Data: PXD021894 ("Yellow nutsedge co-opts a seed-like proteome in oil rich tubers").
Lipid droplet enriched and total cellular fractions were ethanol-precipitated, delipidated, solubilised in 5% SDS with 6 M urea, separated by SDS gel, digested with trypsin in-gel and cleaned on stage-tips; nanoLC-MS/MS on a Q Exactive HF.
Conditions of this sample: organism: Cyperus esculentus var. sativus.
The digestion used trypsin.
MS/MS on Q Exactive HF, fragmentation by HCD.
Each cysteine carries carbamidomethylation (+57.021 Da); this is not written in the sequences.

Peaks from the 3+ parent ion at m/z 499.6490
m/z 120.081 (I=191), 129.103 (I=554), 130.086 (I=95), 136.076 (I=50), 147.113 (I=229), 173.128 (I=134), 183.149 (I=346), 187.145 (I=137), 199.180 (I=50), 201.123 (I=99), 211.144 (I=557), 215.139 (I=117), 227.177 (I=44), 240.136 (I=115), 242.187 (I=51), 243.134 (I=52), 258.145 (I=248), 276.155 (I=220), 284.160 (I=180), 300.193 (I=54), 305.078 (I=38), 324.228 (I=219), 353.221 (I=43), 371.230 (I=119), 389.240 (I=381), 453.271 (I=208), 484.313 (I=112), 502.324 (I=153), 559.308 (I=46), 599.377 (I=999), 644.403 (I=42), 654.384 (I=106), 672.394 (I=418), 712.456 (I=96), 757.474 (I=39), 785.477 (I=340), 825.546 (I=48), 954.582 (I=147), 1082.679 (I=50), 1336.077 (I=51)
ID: ITSIKEILPILEK [secure]
PTMs: none
Chemical formula: C70H125N15O20
Theoretical neutral mass: 1495.9225 Da
Precursor error: +1.8 ppm
Share of listed intensity explained: 91%
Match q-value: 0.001
Observed mass: 1495.925 Da
Order taken from the database: I1-T2, S3-I4
Ion assignments:
m/z 120.081 (I=191) (?), 129.103 (I=554) (y1-H2O+), 130.086 (I=95) (y1-NH3+), 136.076 (I=50) (?), 147.113 (I=229) (y1+), 173.128 (I=134) (int(SI-CO)), 183.149 (I=346) (int(LP-CO)), 187.145 (I=137) (a2+), 199.180 (I=50) (int(IL-CO)), 201.123 (I=99) (int(SI)), 211.144 (I=557) (int(LP)), 215.139 (I=117) (b2+), 227.177 (I=44) (int(IL)), 240.136 (I=115) (?), 242.187 (I=51) (int(IK)), 243.134 (I=52) (int(EI)), 258.145 (I=248) (y2-H2O+), 276.155 (I=220) (y2+), 284.160 (I=180) (b3-H2O+), 300.193 (I=54) (y5++), 305.078 (I=38) (?), 324.228 (I=219) (int(ILP)), 353.221 (I=43) (?), 371.230 (I=119) (y3-H2O+), 389.240 (I=381) (y3+), 453.271 (I=208) (int(EILP)), 484.313 (I=112) (y4-H2O+), 502.324 (I=153) (y4+), 559.308 (I=46) (?), 599.377 (I=999) (y5+), 644.403 (I=42) (?), 654.384 (I=106) (b6-H2O+), 672.394 (I=418) (b6+), 712.456 (I=96) (y6+), 757.474 (I=39) (?), 785.477 (I=340) (b7+), 825.546 (I=48) (y7+), 954.582 (I=147) (y8+), 1082.679 (I=50) (y9+), 1336.077 (I=51) (?)